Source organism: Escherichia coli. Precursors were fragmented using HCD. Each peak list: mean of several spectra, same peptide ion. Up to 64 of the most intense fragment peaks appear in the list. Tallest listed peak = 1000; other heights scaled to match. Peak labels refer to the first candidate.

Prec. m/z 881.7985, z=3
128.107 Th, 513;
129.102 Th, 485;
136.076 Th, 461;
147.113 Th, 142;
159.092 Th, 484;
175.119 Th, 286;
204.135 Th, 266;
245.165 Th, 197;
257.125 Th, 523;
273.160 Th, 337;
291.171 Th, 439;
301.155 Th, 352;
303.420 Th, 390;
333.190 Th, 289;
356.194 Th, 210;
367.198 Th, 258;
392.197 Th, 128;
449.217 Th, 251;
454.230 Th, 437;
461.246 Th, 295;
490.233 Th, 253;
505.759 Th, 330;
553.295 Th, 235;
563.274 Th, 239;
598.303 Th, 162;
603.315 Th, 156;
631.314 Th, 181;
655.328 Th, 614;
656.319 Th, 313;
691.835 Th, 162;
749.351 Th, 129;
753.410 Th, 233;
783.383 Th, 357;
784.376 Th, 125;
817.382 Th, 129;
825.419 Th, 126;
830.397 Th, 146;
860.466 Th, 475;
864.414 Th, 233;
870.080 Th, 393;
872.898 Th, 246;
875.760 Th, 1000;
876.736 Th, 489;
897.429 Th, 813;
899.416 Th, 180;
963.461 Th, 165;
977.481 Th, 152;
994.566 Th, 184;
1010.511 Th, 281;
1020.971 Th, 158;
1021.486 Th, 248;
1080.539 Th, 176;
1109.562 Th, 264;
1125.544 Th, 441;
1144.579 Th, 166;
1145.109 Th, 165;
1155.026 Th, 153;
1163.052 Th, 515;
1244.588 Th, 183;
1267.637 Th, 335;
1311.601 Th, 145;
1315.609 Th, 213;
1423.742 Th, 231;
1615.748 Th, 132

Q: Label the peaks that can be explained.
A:
ion	m/z
y1 +K	147.113
y2 +G	204.135
y3 +Y	367.198
y4 +S	454.230
y5 +V	553.295
y7 +SI	753.410
y9 +QI	994.566
y10 +D	1109.562
y12 +SA	1267.637
y14 +GV	1423.742
y20++	1080.539
y21++ +K	1144.579
b3 +ANA	257.125
b4 +V	356.194
b6 +KM(+15.99)	631.314
b16++	825.419
y1-H2O	129.102
y17-NH3++	860.466
imm(Y)	136.076

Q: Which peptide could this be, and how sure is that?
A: ANAVKM(+15.99)YLQGKGVSADQISIVSYGK
Probability: 99%